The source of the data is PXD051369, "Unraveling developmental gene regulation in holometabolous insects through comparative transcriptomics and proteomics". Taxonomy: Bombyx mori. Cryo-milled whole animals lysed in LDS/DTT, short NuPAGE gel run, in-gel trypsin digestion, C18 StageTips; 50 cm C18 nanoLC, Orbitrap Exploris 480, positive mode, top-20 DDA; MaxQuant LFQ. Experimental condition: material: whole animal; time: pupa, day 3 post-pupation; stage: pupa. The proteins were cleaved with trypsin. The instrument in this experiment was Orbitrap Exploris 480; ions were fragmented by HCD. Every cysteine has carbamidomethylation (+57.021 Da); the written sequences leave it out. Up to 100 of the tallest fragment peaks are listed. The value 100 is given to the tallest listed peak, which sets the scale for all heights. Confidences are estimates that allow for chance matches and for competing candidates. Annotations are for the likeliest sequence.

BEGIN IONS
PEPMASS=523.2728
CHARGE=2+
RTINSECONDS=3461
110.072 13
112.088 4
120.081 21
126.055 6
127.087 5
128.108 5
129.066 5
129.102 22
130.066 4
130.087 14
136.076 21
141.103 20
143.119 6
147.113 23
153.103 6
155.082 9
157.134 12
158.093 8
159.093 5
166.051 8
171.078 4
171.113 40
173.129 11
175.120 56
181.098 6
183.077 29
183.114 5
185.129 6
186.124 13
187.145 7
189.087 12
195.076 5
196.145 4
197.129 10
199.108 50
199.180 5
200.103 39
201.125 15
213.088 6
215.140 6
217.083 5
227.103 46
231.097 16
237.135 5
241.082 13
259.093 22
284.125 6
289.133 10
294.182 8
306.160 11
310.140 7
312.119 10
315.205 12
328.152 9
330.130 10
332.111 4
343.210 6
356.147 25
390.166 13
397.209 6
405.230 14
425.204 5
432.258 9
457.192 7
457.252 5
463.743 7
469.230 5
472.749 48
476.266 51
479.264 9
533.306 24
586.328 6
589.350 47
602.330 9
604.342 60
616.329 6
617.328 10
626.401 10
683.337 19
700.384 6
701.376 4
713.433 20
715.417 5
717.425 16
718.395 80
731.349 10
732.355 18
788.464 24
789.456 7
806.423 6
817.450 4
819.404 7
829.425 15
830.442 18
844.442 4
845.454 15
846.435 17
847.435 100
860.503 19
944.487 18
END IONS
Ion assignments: y7 847.435, y6 718.395, y1 175.120, y4 476.266, b2 199.108, y8 2+ 472.749, y5 589.350, a2 171.113, int PEE 356.147, y8 944.487, y7-H2O 829.425, y3 405.230, y2 306.160, y2-NH3 289.133, b3 328.152, y1-NH3 158.093, y8-H2O 2+ 463.743, b4 457.192, b3-H2O 310.140, b2-H2O 181.098, y6-H2O 700.384, int PEEI 469.230, immonium R-NH3 112.088
Top candidate: TPEEIAVMR
How sure: firm
PTMs: none
Molecular formula: C44H76N12O15S
Theoretical neutral mass: 1044.5274 Da
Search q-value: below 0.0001
Taxon: Bombyx mori
Measured neutral mass: 1044.531 Da
Order not fixed by the main ion series: none
Probably mixed in: SEDIENLAR (2+, m/z 523.76): b2 217.083, b3 332.111, y5 602.330, y6 715.417, y7 830.442